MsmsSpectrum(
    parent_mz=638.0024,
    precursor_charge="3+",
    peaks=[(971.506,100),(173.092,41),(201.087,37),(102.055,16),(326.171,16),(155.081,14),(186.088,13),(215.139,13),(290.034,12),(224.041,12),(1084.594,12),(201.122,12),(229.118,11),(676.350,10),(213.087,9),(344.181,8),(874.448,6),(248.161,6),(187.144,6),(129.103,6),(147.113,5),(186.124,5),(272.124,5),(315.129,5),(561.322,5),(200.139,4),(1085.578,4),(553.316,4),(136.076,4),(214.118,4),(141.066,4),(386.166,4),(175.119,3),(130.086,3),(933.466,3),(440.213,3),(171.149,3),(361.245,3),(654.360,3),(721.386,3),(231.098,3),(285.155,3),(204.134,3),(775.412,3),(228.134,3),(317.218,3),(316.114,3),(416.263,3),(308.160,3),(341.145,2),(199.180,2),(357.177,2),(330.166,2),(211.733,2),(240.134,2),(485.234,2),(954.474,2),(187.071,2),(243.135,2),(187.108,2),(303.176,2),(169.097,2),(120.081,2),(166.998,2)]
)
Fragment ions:
175.119  y1
303.176  y2
416.263  y3
553.316  y4
654.360  y5
874.448  y7
971.506  y8
1084.594  y9
201.087  b2
272.124  b3
386.166  b4
485.234  b5
954.474  y8-NH3
173.092  a2
155.081  PG internal
186.088  AN internal
186.124  NV-CO internal
187.144  TI-CO internal
201.122  VE-CO internal
213.087  ET-H2O internal
214.118  NV internal
215.139  TI internal
229.118  VE internal
231.098  ET internal
285.155  ANV internal
315.129  EAN internal
326.171  ETI-H2O internal
330.166  VET internal
344.181  ETI internal
102.055  Imm-E
136.076  Imm-Y
Interpretation: AEANVETILPGYTHLQR - 99%
Modifications: none
Precursor error: +0.2 ppm
Matched intensity: 74%
Protein match: Argininosuccinate lyase (argH, O34858)
Position in protein: 143-159
Precursor neutral mass: 1910.985 Da

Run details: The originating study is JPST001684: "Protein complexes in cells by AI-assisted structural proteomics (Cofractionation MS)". Origin (species): Bacillus subtilis subsp. subtilis str. 168. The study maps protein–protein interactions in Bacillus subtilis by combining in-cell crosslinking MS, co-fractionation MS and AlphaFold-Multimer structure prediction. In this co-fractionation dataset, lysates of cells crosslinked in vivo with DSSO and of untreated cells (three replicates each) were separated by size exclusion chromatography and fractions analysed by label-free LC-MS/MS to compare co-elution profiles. Conditions of this sample: strain: 168. The digest was prepared with trypsin. Acquisition was done on Q Exactive.